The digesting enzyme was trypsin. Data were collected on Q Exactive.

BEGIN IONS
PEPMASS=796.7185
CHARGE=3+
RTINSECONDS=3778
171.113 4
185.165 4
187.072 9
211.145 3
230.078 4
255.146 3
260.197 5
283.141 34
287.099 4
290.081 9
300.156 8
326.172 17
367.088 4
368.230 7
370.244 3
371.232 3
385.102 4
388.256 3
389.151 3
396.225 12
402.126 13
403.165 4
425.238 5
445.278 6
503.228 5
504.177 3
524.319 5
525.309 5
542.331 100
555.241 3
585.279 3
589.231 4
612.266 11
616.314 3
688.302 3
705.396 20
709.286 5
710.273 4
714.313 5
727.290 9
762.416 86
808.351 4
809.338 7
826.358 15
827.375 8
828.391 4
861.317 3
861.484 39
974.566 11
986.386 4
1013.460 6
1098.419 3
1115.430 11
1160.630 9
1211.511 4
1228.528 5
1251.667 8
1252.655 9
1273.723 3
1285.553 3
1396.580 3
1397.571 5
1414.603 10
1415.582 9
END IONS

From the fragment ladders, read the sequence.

The precursor m/z of 796.7185 at charge 3+ translates to a neutral mass of 2387.134 Da.

y-ion series, C-terminus onward, starting at 19.018 (water plus a proton):
y2 260.197: +241.179 = tentatively K + L/I, order unknown
y3 388.256: +128.059 = Q
y4 445.278: +57.022 = G
y5 542.331: +97.053 = P
y6 705.396: +163.065 = Y
y7 762.416: +57.020 = G
y8 861.484: +99.068 = V
y9 974.566: +113.082 = L/I
y ion 1160.630: +186.064 = tentatively W, or A + D, or E + G, order unknown
y ion 1273.723: +113.093 = L/I
From the last y ion to the intact peptide (MH+): 1114.42 = an unresolved gap

b-ion ladder, read starting at the N-terminus, from a single proton (1.007):
b ion 287.099: +286.092 = an unresolved gap
b ion 402.126: +115.027 = D
b ion 612.266: +210.140 = tentatively L/I + P, order unknown
b ion 727.290: +115.024 = D
b ion 826.358: +99.068 = V
b ion 986.386: +160.028 = C(+57.02)
b ion 1115.430: +129.044 = E
b ion 1228.528: +113.098 = L/I
b ion 1285.553: +57.025 = G

Given the precursor mass, the b ion at 1285.553 and the y ion at 974.566 break bonds that are 129.03 apart: E

Reading, N- to C-terminus: <286.092>D<210.140>DVC[+57.0215]ELGELVGYPGQ<241.179> (unresolved stretches are given as masses). Read L as L or I.

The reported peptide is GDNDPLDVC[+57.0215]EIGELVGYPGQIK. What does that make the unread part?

- GDN: calculated 286.091, observed 286.092
- PL: calculated 210.137, observed 210.140
- IK: calculated 241.179, observed 241.179
The whole peptide comes to 2387.131 Da, against 2387.134 measured.

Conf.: 99%
Peak annotations: 542.331 is y5, 762.416 is y7, 861.484 is y8, 283.141 is int. PGQ, 705.396 is y6, 326.172 is int. DPL, 826.358 is b8, 402.126 is b4, 396.225 is int. PGQI, 612.266 is b6, 1115.430 is b10, 974.566 is y9, 727.290 is b7, 187.072 is int. GE, 290.081 is int. C[+57.0215]E, 1160.630 is y11, 300.156 is int. EIG, 809.338 is b8-NH3, 445.278 is y4, 425.238 is int. PLDV, 709.286 is b7-H2O, 525.309 is y5-NH3, 260.197 is y2, 1228.528 is b11, 714.313 is int. PLDVC[+57.0215]E, 1397.571 is b13-NH3, 403.165 is int. C[+57.0215]EI, 986.386 is b9, 808.351 is b8-H2O, 287.099 is b3, 385.102 is b4-NH3, 171.113 is int. IG, 710.273 is b7-NH3, 230.078 is int. DN, 504.177 is int. DVC[+57.0215]E, 1098.419 is b10-NH3, 1396.580 is b13-H2O, 389.151 is int. VC[+57.0215]E, 1285.553 is b12, 370.244 is y3-H2O, 388.256 is y3, 1273.723 is y12, 211.145 is int. PL, 371.232 is y3-NH3